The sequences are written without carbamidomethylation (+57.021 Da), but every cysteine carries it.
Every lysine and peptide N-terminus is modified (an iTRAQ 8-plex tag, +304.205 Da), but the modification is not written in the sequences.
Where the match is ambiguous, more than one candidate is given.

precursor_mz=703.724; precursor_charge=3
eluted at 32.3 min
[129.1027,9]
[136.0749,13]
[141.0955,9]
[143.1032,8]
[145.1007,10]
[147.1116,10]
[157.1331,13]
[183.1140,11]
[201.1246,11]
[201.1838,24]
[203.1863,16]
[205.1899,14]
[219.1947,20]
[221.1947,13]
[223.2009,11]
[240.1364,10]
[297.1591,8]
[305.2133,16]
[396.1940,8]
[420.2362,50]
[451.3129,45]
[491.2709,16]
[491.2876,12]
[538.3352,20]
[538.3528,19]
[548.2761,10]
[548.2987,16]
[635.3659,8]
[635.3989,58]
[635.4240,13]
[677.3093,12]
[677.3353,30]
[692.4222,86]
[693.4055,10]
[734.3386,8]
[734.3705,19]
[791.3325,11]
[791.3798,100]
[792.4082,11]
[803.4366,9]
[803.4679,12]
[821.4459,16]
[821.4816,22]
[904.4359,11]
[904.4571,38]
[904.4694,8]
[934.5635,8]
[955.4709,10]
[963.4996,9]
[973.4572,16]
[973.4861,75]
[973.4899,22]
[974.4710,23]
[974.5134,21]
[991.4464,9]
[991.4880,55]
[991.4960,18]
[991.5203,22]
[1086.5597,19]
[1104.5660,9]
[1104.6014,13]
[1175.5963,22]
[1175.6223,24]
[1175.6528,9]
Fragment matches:
451.31	y1 +K
538.35	y2 +S
635.40	y3 +P
692.42	y4 +G
821.48	y5 +E
934.56	y6 +I
420.24	b1 +D
491.27	b2 +A
548.30	b3 +G
677.34	b4 +E
734.37	b5 +G
791.38	b6 +G
904.47	b7 +L
991.50	b8 +S
1104.60	b9 +L
1175.62	b10 +A
803.47	y5-H2O
973.49	b8-H2O
1086.56	b9-H2O
963.50	a8
183.11	internal LS-H2O
201.12	internal LS
305.21	intact tag
ID: DAGEGGLSLAIEGPSK
Est. probability: 99%
Other candidates: none in contention
Mods: only the fixed ones | Elemental formula: C77[13C]14H153N23[15N]2O31 | Calculated monoisotopic mass: 2108.1575 Da | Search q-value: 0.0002 | From protein: Calponin-homology (CH) domain-containing protein (FLNA, A0ABI7VSR4) | Position in protein: 1892-1907 | Neutral mass: 2108.150 Da | Residues whose order the peaks leave open: none

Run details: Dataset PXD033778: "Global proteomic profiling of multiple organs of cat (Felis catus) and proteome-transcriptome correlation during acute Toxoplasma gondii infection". The biological source of the sample is Felis catus. Experimental condition: time: 7 days post-infection. The digestion used trypsin. Analysis was carried out on TripleTOF 5600.